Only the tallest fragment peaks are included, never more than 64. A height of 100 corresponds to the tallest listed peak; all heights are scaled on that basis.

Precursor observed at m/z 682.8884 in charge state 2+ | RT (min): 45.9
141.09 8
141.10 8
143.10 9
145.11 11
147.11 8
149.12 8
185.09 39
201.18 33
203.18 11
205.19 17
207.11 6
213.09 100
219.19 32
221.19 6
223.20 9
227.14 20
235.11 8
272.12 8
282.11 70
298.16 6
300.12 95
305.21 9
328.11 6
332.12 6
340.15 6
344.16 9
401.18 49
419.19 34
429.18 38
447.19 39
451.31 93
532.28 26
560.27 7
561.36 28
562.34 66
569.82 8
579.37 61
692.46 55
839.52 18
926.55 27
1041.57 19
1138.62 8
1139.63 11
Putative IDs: {"(ac)-ALPDSFIQK(itraq8)": 0.99}
PTMs: acetylation on the N-terminus and an iTRAQ 8-plex tag on K9 | Elemental formula: C56[13C]7H101N14[15N]O18 | Monoisotopic mass: 1363.7654 Da | Precursor error: -2.3 ppm | Share of listed intensity explained: 52% | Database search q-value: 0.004 | Measured neutral mass: 1363.762 Da
Labelled peaks: {"y1": 451.31, "y2": 579.37, "y3": 692.46, "y4": 839.52, "y5": 926.55, "y6": 1041.57, "y7": 1138.62, "y7(2+)": 569.82, "b2": 227.14, "y2-18": 561.36, "y2-17": 562.34, "internal PDS-18": 282.11, "internal PDS": 300.12, "whole tag": 305.21, "y7 M+1": 1139.63}

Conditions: Digest: trypsin. Instrument used: Q Exactive.